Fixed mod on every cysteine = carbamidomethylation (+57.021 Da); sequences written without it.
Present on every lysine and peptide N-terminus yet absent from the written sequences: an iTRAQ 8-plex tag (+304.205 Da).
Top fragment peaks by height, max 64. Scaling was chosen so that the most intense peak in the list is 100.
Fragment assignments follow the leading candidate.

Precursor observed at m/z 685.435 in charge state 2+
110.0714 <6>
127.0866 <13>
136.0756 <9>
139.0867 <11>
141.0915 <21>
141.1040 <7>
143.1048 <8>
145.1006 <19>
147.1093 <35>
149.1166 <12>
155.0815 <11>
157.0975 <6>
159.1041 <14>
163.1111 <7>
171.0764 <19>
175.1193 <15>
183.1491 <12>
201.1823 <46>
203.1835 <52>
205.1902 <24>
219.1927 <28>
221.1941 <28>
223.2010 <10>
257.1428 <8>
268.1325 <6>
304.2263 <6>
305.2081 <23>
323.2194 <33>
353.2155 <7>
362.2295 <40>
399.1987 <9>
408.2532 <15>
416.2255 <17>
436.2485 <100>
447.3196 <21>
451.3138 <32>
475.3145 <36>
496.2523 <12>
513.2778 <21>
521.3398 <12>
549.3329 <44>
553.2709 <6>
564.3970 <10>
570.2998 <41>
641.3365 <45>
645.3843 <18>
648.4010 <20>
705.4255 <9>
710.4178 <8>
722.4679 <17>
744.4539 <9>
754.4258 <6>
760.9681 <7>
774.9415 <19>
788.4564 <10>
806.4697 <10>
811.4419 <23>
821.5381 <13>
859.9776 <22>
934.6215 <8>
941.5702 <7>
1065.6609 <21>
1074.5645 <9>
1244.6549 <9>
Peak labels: [(451.3138, "y1"), (564.3970, "y2"), (722.4679, "y4"), (821.5381, "y5"), (934.6215, "y6"), (436.2485, "b1"), (549.3329, "b2"), (648.4010, "b3"), (705.4255, "b4"), (806.4697, "b5"), (788.4564, "b5-H2O"), (408.2532, "a1"), (521.3398, "a2"), (305.2081, "tag ion")]
Shortlist:
1. MIVGTLK - very high
Matched intensity: 27%; Protein's organism: Capra hircus; Measured neutral mass: 1368.855 Da; Order not shown by the fragments: none

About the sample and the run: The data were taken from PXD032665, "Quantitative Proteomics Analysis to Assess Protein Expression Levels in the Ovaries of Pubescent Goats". The sample comes from Capra hircus. The sample: strain: Anhui white goat; material: ovary; itraq mix: prepubertal and pubertal ovaries. enzyme=trypsin. Instrument = Q Exactive HF.